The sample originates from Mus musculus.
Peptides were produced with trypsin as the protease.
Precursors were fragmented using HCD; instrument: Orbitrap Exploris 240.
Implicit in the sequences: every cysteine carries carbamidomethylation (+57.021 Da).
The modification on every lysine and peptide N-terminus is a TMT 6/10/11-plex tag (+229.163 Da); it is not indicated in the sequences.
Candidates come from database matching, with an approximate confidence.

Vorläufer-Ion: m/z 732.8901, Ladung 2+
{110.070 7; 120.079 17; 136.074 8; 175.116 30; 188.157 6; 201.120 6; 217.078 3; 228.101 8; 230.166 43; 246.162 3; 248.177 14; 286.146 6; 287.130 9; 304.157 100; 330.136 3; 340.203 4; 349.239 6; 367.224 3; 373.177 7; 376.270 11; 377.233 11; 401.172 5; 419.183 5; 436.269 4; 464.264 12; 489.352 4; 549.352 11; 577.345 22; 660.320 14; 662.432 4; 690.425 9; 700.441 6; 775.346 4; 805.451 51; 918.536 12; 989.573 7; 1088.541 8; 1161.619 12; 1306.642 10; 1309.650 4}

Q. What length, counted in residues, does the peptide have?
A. A total of 11 residues.

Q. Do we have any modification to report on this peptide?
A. Yes. Mods: deamidation on N9.

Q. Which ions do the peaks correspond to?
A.
- y1, 175.116
- y2, 304.157
- y3, 419.183
- y6, 660.320
- y7, 775.346
- y10, 1088.541
- b1, 377.233
- b2, 464.264
- b3, 577.345
- b4, 690.425
- b5, 805.451
- b6, 918.536
- b7, 989.573
- b9, 1161.619
- y2-H2O, 286.146
- y2-NH3, 287.130
- y3-H2O, 401.172
- a1, 349.239
- a2, 436.269
- a3, 549.352
- a4, 662.432
- int. SL, 201.120
- immonium F, 120.079
- cleaved tag, 230.166

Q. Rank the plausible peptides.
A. FSLIDLAGN[+0.9840]ER, almost certain

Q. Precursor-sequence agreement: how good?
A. Computed m/z 732.8984, giving -11.4 ppm error.

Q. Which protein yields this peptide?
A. Kinesin-like protein KIF2A (Kif2a, P28740), residues 452 to 462.